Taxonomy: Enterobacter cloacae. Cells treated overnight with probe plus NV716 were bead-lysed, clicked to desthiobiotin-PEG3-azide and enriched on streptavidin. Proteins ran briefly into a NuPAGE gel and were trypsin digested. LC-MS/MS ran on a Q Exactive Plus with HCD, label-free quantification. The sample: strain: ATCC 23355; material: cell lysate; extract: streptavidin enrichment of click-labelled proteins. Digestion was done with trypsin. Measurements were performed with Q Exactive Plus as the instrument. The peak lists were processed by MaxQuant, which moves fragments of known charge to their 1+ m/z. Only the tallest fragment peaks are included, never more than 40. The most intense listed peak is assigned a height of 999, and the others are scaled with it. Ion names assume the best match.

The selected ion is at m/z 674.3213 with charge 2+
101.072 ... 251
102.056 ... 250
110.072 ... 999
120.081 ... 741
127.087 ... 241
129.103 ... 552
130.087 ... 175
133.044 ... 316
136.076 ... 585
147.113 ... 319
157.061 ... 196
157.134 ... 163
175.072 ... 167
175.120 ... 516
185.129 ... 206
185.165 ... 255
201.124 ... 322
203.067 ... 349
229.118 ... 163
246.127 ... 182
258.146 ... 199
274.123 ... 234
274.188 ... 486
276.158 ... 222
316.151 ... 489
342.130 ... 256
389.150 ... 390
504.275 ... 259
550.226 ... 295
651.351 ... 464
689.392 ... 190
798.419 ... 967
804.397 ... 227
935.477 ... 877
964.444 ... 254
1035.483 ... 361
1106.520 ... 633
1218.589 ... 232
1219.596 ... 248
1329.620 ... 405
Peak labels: y1 = 175.120, y2 = 274.188, y4 = 504.275, y5 = 651.351, y6 = 798.419, y7 = 935.477, y10 = 1218.589, b3 = 342.130, b5 = 550.226, a1 = 102.056, EV-CO internal = 201.124, EV internal = 229.118, immonium H = 110.072, immonium F = 120.081, y10 iso1 = 1219.596
Shortlist:
  [+27.9949]-TPDAHFFTEVR (confidence 0.85)
  T[+27.9949]PDAHFFTEVR (confidence 0.05)
Chemical formula: C61H86N16O19
Calculated monoisotopic mass: 1346.6255 Da
Error: +1.9 ppm
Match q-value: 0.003
Stretches of unproven order: P2-D3, T8-E9